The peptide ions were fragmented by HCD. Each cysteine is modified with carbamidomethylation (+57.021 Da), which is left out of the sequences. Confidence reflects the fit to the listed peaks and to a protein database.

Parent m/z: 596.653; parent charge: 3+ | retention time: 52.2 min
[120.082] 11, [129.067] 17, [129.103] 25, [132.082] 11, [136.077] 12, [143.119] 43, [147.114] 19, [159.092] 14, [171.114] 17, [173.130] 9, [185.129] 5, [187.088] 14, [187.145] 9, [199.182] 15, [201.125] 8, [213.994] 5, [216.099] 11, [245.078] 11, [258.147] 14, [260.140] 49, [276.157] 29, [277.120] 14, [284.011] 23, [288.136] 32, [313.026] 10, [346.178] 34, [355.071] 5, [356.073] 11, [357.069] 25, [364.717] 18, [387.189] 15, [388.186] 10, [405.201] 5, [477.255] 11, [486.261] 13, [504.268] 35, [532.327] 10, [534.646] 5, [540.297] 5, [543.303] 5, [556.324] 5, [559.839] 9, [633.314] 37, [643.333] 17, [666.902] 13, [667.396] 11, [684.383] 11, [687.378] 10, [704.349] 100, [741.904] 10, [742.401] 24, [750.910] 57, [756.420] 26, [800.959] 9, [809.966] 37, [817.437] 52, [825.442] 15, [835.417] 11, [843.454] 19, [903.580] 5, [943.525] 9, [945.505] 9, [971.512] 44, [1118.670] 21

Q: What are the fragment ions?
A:
| m/z | ion |
|---|---|
| 147.11 | y1 +K |
| 276.16 | y2 +E |
| 405.20 | y3 +E |
| 504.27 | y4 +V |
| 633.31 | y5 +E |
| 704.35 | y6 +A |
| 817.44 | y7 +L |
| 945.51 | y8 +Q |
| 216.10 | b2 +[+43.0058]-TA |
| 486.26 | b9 2+ |
| 129.10 | y1-H2O |
| 258.15 | y2-H2O |
| 387.19 | y3-H2O |
| 477.26 | b9-H2O 2+ |

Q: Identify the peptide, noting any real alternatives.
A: [+43.0058]-TALSRALSQLAEVEEK
Reliability: very likely, 90%